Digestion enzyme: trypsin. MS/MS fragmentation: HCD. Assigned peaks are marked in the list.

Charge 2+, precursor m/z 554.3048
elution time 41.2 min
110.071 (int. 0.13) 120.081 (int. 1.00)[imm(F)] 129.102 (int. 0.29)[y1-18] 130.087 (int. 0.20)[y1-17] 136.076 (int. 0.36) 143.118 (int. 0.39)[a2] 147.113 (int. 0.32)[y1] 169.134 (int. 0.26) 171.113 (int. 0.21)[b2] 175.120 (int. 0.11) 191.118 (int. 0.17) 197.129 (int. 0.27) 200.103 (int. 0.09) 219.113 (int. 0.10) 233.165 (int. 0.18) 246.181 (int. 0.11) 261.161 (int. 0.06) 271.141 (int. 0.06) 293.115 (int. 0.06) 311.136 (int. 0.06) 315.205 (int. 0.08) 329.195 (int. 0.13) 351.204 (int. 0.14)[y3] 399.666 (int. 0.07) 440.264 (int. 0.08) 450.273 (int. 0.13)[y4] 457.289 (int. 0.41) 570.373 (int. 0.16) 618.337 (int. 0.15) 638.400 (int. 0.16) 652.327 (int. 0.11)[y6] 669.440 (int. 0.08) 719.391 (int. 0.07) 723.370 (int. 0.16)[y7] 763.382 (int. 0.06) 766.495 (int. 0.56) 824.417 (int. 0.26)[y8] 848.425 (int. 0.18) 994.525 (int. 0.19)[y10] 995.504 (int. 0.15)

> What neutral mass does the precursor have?
Neutral mass = 2 × (m/z − 1.00728) = 1106.595 Da.

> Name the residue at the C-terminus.
K, that is, lysine.

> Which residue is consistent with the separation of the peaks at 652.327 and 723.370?
Measured gap 71.043 versus residue mass 71.037: a match to alanine (A).

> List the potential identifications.
IGLTASDVGFK, secure
Probable second peptide in the scan: FAYEQAAIPVIPGRK (3+), giving 219.113 -> b2, 457.289 -> y4, 570.373 -> y5, 669.440 -> y6, 766.495 -> y7